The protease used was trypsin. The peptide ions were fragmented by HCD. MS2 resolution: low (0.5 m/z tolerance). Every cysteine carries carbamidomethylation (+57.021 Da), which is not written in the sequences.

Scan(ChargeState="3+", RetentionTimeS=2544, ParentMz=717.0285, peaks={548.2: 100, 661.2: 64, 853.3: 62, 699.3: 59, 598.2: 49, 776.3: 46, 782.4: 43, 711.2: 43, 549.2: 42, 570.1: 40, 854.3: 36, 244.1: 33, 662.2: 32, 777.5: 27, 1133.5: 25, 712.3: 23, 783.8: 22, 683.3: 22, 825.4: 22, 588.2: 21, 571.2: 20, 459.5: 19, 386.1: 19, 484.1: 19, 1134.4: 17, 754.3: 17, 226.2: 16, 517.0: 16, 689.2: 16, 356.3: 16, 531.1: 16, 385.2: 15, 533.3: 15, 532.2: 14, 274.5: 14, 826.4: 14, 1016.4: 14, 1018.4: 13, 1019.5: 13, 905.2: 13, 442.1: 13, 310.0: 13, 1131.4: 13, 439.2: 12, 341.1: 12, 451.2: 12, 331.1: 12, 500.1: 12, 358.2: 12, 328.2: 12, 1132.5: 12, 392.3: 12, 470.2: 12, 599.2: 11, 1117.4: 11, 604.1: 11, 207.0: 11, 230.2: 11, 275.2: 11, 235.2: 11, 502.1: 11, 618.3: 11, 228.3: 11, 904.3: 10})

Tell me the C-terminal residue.
It is arginine (R).

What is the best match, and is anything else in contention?
VREVNLAAYDNQDLPFER
Estimated confidence: 99%

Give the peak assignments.
226.2 y3++, 274.5 y4++, 331.1 y5++, 356.3 b6++, 385.2 b3, 451.2 y3, 484.1 b4, 531.1 y4-NH3, 548.2 y4, 549.2 y4 iso1, 598.2 b5, 599.2 b5 iso1, 661.2 y5, 662.2 y5 iso1, 683.3 a6, 754.3 a7, 776.3 y6, 782.4 b7, 825.4 a8, 853.3 b8, 854.3 b8 iso1, 904.3 y7, 1016.4 b9, 1018.4 y8, 1131.4 b10, 1133.5 y9, 1134.4 y9 iso1

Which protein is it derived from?
Dimodular nonribosomal peptide synthase (dhbF, P45745), residues 1362 to 1379.

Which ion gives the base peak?
The peak at m/z 548.2 is assigned to y4, which represents the last 4 residues (PFER), charge 1+.

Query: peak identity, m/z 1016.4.
The ion b9 gives the peak at m/z 1016.4; it corresponds to the first 9 residues (VREVNLAAY), charge 1+.

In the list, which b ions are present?
b3, b4, b5, b6, b7, b8, b9 and b10.